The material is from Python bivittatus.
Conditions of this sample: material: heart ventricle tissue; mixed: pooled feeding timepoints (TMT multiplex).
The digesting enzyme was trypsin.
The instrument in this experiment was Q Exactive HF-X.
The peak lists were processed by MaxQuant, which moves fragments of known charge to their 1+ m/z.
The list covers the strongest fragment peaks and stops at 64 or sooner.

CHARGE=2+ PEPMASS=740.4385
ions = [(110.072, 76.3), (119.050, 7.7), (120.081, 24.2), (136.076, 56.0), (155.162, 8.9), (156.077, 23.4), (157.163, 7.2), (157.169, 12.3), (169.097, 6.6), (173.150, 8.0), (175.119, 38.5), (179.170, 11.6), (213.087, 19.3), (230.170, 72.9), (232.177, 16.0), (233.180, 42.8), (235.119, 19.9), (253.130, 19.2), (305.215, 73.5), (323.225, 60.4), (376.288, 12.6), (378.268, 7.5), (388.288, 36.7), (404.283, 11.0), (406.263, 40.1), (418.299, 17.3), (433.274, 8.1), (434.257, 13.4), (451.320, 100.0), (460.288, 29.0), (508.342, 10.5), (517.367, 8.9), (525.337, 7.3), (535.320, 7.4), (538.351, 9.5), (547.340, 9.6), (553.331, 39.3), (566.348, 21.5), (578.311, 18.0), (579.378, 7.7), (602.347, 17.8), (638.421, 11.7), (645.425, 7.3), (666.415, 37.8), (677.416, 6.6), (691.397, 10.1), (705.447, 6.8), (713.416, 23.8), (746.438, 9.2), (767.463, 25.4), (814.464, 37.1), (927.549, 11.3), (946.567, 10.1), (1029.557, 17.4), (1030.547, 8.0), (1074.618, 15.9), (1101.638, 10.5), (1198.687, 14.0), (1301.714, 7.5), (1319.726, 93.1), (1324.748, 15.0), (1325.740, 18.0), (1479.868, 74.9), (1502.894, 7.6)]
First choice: [TMTpro]-TFITFDK[TMTpro]
Confidence: 0.50
Close rivals: [TMTpro]-TFLTFDK[TMTpro] (0.50)
Peak annotations, assuming the first: imm. F 120.081 | whole tag 305.215 | a(1) 378.268 | b(1) 406.263 | y(1) 451.320 | a(2) 525.337 | b(2)-H2O 535.320 | b(2) 553.331 | y(2) 566.348 | a(3) 638.421 | b(3) 666.415 | y(3) 713.416 | b(4) 767.463 | y(4) 814.464 | y(5) 927.549 | b(6) 1029.557 | b(6) isotope 1030.547 | y(6) 1074.618 | parent 1479.868